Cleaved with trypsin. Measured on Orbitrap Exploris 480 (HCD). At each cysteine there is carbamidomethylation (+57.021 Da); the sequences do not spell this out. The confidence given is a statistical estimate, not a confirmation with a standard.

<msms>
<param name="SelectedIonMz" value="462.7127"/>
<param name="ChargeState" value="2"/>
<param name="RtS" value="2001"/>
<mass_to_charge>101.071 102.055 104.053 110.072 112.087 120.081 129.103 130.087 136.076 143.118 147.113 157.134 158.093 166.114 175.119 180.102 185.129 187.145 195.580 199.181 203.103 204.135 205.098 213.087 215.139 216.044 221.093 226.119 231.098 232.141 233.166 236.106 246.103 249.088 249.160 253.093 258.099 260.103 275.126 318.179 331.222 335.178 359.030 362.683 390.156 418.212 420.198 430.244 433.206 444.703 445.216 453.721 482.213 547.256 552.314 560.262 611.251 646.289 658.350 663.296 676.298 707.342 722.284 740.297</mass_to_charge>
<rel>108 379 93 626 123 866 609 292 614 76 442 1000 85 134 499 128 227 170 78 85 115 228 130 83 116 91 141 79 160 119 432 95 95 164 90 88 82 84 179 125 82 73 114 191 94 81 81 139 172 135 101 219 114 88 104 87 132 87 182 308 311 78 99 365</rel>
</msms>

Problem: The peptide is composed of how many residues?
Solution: It has 8 residues.

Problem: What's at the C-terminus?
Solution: K (lysine).

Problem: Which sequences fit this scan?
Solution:
- ALEEM[Oxidation]MGK 90%
- ALEEMM[Oxidation]GK 5%
Positional isomers that this scan does not fully resolve.

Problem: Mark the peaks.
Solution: {"a2": 157.134, "y1-H2O": 129.103, "y1": 147.113, "immonium E": 102.055, "y6": 740.297, "y6-CH4SO": 676.298, "y1-NH3": 130.087, "y2": 204.135, "b2": 185.129, "y5": 611.251, "y4": 482.213, "y6-H2O": 722.284, "immonium M": 104.053, "y5-CH4SO": 547.256, "y4-CH4SO": 418.212, "y3": 335.178}